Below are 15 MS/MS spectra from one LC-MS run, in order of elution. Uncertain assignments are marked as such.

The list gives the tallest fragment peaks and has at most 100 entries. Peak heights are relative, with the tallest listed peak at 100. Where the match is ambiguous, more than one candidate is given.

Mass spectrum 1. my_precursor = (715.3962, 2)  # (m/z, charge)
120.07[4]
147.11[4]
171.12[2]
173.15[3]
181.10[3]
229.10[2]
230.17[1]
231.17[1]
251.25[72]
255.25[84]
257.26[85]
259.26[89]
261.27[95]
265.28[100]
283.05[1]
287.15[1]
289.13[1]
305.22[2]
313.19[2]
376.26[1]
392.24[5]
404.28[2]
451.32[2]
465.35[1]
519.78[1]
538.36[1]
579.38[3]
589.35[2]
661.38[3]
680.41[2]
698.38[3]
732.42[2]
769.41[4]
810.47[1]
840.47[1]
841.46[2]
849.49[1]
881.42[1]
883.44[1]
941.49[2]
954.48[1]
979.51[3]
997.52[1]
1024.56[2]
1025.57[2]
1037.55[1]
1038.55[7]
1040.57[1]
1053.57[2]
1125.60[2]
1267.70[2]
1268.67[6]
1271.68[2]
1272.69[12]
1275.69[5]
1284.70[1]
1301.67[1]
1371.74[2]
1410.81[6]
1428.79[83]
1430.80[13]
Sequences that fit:
  [+304.2071]-SPTAAC[+57.0215]SK[+304.2071]: 90%
Precursor error: -7.9 ppm
Explained intensity: 4%
Neutral mass: 1428.778 Da
Identified fragments: 392.24 (b1); 451.32 (y1); 519.78 (y7^2); 538.36 (y2); 661.38 (b4); 698.38 (y3); 732.42 (b5); 769.41 (y4); 840.47 (y5); 941.49 (y6); 1038.55 (y7)

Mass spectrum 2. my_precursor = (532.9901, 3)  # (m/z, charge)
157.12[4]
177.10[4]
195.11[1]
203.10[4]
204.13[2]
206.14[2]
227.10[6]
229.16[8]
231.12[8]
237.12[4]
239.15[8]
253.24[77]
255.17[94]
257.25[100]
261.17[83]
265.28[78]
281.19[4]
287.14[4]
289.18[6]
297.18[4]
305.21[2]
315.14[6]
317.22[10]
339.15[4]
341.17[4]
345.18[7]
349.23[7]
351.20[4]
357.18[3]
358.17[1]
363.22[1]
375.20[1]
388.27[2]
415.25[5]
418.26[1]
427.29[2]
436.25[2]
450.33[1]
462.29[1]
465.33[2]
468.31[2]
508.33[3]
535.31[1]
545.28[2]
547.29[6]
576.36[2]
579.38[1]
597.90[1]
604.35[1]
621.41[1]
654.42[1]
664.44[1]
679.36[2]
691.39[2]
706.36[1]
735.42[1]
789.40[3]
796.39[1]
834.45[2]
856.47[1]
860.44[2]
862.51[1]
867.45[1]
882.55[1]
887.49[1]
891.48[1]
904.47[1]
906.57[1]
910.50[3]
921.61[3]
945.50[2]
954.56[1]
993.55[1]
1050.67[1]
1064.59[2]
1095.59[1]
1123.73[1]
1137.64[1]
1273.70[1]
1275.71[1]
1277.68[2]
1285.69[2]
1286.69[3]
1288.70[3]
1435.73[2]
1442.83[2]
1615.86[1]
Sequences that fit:
  [+304.2071]-K[+304.2071]ALETAAER: 90%
Precursor error: -0.5 ppm
Explained intensity: 3%
Species: Cricetulus griseus
Neutral mass: 1595.948 Da
Identified fragments: 287.14 (y2-NH3); 305.21 (tag ion); 357.18 (y3-H2O); 358.17 (y3-NH3); 375.20 (y3); 576.36 (b5^2); 789.40 (y7); 860.44 (y8); 1050.67 (b4)

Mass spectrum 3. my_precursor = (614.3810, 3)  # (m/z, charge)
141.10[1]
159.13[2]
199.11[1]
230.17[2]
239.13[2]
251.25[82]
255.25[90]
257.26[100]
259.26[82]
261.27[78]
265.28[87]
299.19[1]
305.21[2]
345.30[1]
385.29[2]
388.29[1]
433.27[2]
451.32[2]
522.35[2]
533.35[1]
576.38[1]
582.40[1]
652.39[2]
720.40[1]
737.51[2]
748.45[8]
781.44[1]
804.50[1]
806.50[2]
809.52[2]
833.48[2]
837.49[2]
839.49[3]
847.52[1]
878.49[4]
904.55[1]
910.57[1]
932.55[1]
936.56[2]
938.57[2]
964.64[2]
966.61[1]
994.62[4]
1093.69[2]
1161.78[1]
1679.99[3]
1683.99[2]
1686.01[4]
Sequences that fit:
  [+304.2071]-QK[+304.2071]EVPEAK[+304.2071]: 90%
Precursor error: -1.5 ppm
Explained intensity: 4%
Neutral mass: 1840.121 Da
Identified fragments: 305.21 (tag ion); 433.27 (b1); 451.32 (y1); 522.35 (y2); 748.45 (y4); 847.52 (y5); 966.61 (a3); 994.62 (b3); 1093.69 (b4)

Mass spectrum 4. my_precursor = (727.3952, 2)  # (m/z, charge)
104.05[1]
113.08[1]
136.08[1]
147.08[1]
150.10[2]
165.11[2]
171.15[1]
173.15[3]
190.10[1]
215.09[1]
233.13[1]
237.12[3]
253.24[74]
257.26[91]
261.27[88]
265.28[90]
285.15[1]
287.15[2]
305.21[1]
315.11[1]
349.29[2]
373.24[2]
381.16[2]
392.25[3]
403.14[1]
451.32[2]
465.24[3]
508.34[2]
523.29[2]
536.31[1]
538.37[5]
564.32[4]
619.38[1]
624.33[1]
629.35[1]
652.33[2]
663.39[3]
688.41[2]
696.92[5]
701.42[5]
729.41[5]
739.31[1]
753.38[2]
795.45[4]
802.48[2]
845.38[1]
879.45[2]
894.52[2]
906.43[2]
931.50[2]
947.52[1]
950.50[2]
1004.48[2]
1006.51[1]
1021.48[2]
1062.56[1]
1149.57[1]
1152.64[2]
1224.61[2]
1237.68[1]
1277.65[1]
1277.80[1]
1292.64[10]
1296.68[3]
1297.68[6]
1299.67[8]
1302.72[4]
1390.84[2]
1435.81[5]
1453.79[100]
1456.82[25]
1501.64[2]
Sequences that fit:
  [+304.2071]-SMETYSK[+304.2071]: 90%
Precursor error: -1.5 ppm
Explained intensity: 20%
Neutral mass: 1452.776 Da
Identified fragments: 104.05 (imm. M); 136.08 (imm. Y); 392.25 (b1); 451.32 (y1); 523.29 (b2); 624.33 (a3); 652.33 (b3); 701.42 (y3); 753.38 (b4); 931.50 (y5); 1062.56 (y6); 1453.79 (precursor)

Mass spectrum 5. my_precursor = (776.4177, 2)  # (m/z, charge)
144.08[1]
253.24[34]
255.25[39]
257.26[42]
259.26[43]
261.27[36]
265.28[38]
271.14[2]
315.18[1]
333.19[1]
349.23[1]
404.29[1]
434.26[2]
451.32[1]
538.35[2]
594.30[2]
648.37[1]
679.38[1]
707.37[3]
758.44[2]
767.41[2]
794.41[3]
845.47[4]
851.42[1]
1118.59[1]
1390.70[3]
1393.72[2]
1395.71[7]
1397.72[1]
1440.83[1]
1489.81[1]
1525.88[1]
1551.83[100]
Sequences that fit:
  [+304.2071]-EC[+57.0215]ISGYSK[+304.2071]: 90%
Precursor error: -3.3 ppm
Explained intensity: 33%
Neutral mass: 1550.821 Da
Identified fragments: 434.26 (b1); 451.32 (y1); 538.35 (y2); 594.30 (b2); 679.38 (a3); 707.37 (b3); 758.44 (y4); 767.41 (precursor-H2O^2); 794.41 (b4); 845.47 (y5); 851.42 (b5); 1118.59 (y7); 1551.83 (precursor)

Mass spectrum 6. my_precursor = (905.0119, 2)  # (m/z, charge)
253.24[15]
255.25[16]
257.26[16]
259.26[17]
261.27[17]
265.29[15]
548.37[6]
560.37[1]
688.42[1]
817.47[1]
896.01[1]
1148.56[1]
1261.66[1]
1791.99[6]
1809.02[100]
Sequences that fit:
  [+304.2071]-AALQENGC[+57.0215]LPK[+304.2071]: 90%
Precursor error: -1.1 ppm
Explained intensity: 53%
Species: Cricetulus griseus
Neutral mass: 1808.009 Da
Identified fragments: 548.37 (y2); 560.37 (b3); 688.42 (b4); 817.47 (b5); 896.01 (precursor-H2O^2); 1148.56 (b8); 1261.66 (b9); 1809.02 (precursor)

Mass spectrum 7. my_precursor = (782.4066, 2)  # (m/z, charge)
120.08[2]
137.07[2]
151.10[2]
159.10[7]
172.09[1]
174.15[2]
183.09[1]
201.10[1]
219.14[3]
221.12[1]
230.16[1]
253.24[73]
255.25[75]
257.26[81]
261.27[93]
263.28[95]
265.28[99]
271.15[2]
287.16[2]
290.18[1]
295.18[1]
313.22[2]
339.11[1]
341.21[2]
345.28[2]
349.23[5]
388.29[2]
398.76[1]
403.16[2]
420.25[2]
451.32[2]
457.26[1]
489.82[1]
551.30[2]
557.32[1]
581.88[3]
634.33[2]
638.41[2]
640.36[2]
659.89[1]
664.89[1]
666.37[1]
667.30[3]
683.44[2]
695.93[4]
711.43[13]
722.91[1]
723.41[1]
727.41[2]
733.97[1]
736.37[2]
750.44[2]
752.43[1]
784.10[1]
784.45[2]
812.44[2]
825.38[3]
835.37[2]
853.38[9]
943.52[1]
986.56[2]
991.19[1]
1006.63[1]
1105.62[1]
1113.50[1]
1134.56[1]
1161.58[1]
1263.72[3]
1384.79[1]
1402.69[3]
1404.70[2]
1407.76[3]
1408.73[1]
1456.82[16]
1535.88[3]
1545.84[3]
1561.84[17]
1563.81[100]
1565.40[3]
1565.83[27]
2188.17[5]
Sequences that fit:
  [+304.2071]-DC[+57.0215]SWPYK[+304.2071]: 80%
Neutral mass: 1562.799 Da
Identified fragments: 451.32 (y1); 667.30 (b3); 711.43 (y3); 825.38 (a4); 835.37 (b4-H2O); 853.38 (b4); 1113.50 (b6); 1563.81 (precursor)

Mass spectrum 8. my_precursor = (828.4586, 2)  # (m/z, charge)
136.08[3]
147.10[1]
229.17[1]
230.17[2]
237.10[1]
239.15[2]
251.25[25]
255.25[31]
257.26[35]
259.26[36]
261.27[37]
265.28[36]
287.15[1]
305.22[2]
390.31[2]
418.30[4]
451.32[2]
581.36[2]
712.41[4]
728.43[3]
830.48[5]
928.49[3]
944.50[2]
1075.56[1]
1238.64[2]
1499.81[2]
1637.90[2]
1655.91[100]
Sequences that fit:
  [+304.2071]-IYFTDSSSK[+304.2071]: 90%
Precursor error: -2.2 ppm
Explained intensity: 37%
Species: Cricetulus griseus
Neutral mass: 1654.903 Da
Identified fragments: 136.08 (imm. Y); 305.22 (tag ion); 390.31 (a1); 418.30 (b1); 451.32 (y1); 581.36 (b2); 712.41 (y4); 728.43 (b3); 928.49 (y6); 944.50 (b5); 1075.56 (y7); 1238.64 (y8); 1655.91 (precursor)

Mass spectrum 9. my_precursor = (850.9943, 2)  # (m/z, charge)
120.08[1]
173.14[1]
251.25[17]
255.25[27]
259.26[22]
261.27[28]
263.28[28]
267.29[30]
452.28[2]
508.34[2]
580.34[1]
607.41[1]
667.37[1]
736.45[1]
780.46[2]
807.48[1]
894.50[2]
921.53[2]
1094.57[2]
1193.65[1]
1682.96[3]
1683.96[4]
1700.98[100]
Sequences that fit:
  [+304.2071]-FQSLNAEVGK[+304.2071]: 90%
Precursor error: -0.8 ppm
Explained intensity: 43%
Species: Cricetulus griseus
Neutral mass: 1699.974 Da
Identified fragments: 120.08 (imm. F); 452.28 (b1); 508.34 (y2); 580.34 (b2); 607.41 (y3); 667.37 (b3); 736.45 (y4); 780.46 (b4); 807.48 (y5); 894.50 (b5); 921.53 (y6); 1094.57 (b7); 1193.65 (b8); 1700.98 (precursor)

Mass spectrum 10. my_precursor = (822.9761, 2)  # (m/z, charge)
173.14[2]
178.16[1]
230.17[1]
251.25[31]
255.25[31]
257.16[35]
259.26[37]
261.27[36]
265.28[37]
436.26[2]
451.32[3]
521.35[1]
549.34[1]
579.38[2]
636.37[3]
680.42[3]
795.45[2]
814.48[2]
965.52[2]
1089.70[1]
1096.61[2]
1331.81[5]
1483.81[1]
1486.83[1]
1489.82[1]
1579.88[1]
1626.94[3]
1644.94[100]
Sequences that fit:
  [+304.2071]-MISLTDTQK[+304.2071]: 90%
Precursor error: -2.2 ppm
Explained intensity: 35%
Species: Cricetulus griseus
Neutral mass: 1643.938 Da
Identified fragments: 436.26 (b1); 451.32 (y1); 521.35 (a2); 549.34 (b2); 579.38 (y2); 636.37 (b3); 680.42 (y3); 795.45 (y4); 965.52 (b6); 1096.61 (y7); 1644.94 (precursor)

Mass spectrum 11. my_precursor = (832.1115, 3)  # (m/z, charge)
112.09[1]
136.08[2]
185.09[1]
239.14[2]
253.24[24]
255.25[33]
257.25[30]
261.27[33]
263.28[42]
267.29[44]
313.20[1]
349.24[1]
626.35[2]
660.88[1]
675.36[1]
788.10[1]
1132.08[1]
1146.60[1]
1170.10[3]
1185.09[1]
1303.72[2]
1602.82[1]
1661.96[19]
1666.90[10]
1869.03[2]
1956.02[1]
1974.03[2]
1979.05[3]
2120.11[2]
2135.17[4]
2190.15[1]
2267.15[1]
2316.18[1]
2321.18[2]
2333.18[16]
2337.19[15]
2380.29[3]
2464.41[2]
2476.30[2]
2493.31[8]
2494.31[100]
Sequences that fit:
  [+304.2071]-AYALLQEQVGGTLDAEREAR: 60%
Neutral mass: 2493.313 Da
Identified fragments: 136.08 (imm. Y); 1303.72 (b9-NH3); 1956.02 (y18); 2120.11 (b17); 2494.31 (precursor)

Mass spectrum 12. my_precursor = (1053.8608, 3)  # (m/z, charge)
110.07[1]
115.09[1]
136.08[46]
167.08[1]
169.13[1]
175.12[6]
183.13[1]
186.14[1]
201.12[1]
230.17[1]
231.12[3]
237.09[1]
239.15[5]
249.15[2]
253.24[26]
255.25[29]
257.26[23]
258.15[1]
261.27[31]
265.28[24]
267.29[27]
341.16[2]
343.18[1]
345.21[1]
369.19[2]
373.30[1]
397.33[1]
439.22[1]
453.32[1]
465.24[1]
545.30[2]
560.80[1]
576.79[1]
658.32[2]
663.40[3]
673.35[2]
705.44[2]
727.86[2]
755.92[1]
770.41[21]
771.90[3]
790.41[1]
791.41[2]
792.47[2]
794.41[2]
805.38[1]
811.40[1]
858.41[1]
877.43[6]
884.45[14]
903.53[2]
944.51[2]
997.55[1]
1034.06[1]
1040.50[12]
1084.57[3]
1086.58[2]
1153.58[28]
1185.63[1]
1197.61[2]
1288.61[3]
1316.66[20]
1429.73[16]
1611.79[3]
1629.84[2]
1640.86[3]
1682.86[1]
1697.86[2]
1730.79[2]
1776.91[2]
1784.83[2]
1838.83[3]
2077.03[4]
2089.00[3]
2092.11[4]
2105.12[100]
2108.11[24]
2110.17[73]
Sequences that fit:
  [+304.2071]-QNGDSAYLYLLSAC[+57.0215]NTSLNPQELQR: 99%
Precursor error: -0.7 ppm
Explained intensity: 29%
Neutral mass: 3158.561 Da
Identified fragments: 136.08 (imm. Y); 175.12 (y1); 545.30 (y4); 673.35 (y5); 770.41 (y6); 877.43 (b6); 884.45 (y7); 997.55 (y8); 1040.50 (b7); 1084.57 (y9); 1153.58 (b8); 1185.63 (y10); 1316.66 (b9); 1429.73 (b10); 1629.84 (b12); 1682.86 (b13-H2O)

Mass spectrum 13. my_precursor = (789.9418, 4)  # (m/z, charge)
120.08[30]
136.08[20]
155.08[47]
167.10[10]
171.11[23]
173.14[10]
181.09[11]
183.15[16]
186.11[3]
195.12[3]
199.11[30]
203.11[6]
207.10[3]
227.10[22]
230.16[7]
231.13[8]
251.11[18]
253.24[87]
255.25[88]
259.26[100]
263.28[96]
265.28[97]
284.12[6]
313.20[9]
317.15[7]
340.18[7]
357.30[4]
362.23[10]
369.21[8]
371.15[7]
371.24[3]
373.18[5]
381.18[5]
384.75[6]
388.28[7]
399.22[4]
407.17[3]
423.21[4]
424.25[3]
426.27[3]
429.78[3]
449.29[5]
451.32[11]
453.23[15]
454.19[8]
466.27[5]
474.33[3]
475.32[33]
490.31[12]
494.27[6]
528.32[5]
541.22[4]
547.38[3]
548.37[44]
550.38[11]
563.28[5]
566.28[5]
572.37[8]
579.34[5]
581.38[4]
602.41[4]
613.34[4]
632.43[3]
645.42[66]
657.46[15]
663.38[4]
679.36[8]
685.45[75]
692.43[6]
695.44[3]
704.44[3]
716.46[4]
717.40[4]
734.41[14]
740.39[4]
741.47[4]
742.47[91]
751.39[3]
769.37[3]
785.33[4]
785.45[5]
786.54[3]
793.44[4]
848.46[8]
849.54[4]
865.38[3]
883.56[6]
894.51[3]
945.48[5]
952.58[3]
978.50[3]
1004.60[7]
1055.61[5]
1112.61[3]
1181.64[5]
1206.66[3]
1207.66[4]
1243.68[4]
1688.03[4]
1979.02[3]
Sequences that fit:
  [+304.2071]-GIPLPTGDTSPEPELLPGEPLPPPK[+304.2071]: 90%
Precursor error: -7.4 ppm
Explained intensity: 29%
Species: Cricetulus griseus
Neutral mass: 3155.738 Da
Identified fragments: 284.12 (int. PGE); 362.23 (b1); 369.21 (int. LPTG); 371.15 (int. PTGD); 381.18 (int. PGEP); 451.32 (y1); 466.27 (int. PLPTG); 475.32 (b2); 548.37 (y2); 566.28 (int. PEPEL); 572.37 (b3); 645.42 (y3); 657.46 (a4); 685.45 (b4); 742.47 (y4); 785.45 (precursor-H2O^4); 883.56 (b6); 1055.61 (b8); 1243.68 (b10)

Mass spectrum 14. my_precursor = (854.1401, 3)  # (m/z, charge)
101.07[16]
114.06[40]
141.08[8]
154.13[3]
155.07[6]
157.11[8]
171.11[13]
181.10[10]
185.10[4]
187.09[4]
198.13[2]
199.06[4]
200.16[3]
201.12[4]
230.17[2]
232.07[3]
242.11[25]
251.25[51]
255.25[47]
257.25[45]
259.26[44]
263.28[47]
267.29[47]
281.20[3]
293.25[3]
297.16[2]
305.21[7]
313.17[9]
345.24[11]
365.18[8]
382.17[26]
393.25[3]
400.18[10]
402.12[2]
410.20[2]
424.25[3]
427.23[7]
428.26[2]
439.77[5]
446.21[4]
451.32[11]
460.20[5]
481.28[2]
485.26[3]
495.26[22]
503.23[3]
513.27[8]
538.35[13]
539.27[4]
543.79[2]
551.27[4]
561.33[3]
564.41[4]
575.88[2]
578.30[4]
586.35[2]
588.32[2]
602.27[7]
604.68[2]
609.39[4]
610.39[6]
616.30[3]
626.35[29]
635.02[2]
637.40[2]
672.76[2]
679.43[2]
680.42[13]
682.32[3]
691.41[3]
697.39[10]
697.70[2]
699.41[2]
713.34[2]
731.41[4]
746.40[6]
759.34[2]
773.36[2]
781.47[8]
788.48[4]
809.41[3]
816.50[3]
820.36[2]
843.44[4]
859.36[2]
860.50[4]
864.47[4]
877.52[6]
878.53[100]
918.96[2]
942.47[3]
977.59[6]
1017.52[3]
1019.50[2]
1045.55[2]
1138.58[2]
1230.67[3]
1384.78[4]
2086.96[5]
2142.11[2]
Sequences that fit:
  [+42.0106]-AQASLLAC[+57.0215]EGLAGVSLVPTAASK[+304.2071]: 99%
Precursor error: +3.2 ppm
Explained intensity: 38%
Species: Cricetulus griseus
Neutral mass: 2559.398 Da
Identified fragments: 101.07 (imm. Q); 114.06 (b1); 242.11 (b2); 305.21 (tag ion); 382.17 (b4-H2O); 400.18 (b4); 439.77 (y6^2); 451.32 (y1); 495.26 (b5-H2O); 513.27 (b5); 538.35 (y2); 609.39 (y3); 626.35 (b6); 680.42 (y4); 697.39 (b7); 781.47 (y5); 878.53 (y6); 977.59 (y7)

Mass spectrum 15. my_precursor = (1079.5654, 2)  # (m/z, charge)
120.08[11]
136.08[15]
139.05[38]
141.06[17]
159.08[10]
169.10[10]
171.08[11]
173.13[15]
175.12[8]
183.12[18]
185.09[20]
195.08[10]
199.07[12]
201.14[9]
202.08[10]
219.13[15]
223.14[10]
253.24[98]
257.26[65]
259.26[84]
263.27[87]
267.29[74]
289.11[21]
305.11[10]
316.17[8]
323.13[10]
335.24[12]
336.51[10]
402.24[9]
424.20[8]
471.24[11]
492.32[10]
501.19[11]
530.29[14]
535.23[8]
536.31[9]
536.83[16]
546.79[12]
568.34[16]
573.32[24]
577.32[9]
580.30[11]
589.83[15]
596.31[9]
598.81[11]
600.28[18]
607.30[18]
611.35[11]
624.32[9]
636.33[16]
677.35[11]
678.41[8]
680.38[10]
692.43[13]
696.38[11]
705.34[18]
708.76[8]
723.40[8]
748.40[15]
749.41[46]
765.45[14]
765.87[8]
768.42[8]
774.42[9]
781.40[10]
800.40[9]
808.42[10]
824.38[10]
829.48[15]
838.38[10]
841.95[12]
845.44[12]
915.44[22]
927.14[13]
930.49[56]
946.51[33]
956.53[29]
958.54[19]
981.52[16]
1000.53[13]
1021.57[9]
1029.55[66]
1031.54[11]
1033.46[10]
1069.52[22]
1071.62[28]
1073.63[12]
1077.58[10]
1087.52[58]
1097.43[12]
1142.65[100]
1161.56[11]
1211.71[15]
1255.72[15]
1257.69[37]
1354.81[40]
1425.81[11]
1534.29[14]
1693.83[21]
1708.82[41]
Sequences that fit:
  [+304.2071]-MGSPAPLLPGDLLGGGSDSI: 90%
Precursor error: -6.9 ppm
Explained intensity: 12%
Neutral mass: 2157.116 Da
Identified fragments: 219.13 (y2); 535.23 (y6); 580.30 (b3); 677.35 (b4); 705.34 (y8); 748.40 (b5); 800.40 (y9-H2O); 845.44 (b6); 915.44 (y10-H2O); 958.54 (b7); 1069.52 (y12-H2O); 1071.62 (b8); 1087.52 (y12)
Likely co-fragmented peptide: [+304.2071]-GPEDQVVLLVAVPDFSSTQTAC[+57.0215]LVNLR, charge 3, m/z 1078.25; its peaks: 175.12 (y1); 774.42 (y6); 930.49 (b6); 946.51 (y8); 1029.55 (b7); 1255.72 (b9); 1708.82 (y15)

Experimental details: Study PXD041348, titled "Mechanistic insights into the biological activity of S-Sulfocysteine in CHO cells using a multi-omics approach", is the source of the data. The sample was prepared from Cricetulus griseus. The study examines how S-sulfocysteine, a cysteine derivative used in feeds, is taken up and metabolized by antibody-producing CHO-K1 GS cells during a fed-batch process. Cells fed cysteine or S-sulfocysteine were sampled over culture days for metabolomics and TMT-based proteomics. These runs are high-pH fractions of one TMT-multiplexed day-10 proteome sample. Conditions of this sample: run type: fraction series; strain: CHO-K1 GS; material: cells; extract: tryptic peptides, high pH reversed-phase fraction; fraction: fraction 3. Proteins were subjected to digestion with trypsin. Which instrument? timsTOF Pro.